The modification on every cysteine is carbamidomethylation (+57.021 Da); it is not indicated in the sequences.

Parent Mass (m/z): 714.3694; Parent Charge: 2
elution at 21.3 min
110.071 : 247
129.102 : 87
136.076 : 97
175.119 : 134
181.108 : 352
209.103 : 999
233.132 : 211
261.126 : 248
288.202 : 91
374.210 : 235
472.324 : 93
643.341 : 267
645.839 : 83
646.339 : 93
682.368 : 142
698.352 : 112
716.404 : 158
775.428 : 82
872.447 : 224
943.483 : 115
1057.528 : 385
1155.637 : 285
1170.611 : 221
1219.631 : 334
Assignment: HAPSM[+15.9949]LTSDLALR [secure]
Modified residues: oxidation on M5 | Chemical formula: C60H102N18O20S | Calculated mass: 1426.7238 Da | Explained intensity: 64% | Bond coverage: 6 of 12 | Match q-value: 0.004 | Residues whose order the peaks leave open: P3-L6, T7-D9, L10-A11
Fragment ions:
mz,ion
209.103,b2
181.108,a2
1219.631,y11
1155.637,y11-64
261.126,internal-M[+15.9949]L
110.071,immonium H
233.132,internal-M[+15.9949]L-28
682.368,precursor-64(2+)
175.119,y1
646.339,y12(2+) 13C
472.324,y4
288.202,y2
645.839,y12(2+)
775.428,y7

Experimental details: The sample: material: biological traces on historical clothing; extract: SDS-PAGE single band, trypsin digest. Protease used: trypsin. The instrument in this experiment was Orbitrap Astral.